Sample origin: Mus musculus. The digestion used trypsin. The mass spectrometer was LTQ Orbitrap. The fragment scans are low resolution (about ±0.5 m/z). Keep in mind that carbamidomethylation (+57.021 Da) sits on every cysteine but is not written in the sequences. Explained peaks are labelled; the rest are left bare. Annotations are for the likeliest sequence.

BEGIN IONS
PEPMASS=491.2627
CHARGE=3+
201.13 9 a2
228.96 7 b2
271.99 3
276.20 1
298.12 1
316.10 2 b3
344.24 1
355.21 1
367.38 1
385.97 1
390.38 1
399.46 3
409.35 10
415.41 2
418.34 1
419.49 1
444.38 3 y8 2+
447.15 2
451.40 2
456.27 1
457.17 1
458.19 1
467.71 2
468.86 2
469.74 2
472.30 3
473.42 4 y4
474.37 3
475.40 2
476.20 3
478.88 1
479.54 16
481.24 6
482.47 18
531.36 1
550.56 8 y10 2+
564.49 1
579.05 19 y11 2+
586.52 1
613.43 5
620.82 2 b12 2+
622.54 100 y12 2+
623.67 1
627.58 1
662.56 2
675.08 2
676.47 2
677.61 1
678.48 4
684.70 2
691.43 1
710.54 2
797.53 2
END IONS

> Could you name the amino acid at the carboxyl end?
Residue: arginine (R).

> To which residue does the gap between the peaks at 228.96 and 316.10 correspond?
The spacing comes out at 87.14. That corresponds to serine (S), residue mass 87.03.

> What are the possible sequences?
DLSGPDAETLLKGR
P(correct): 0.99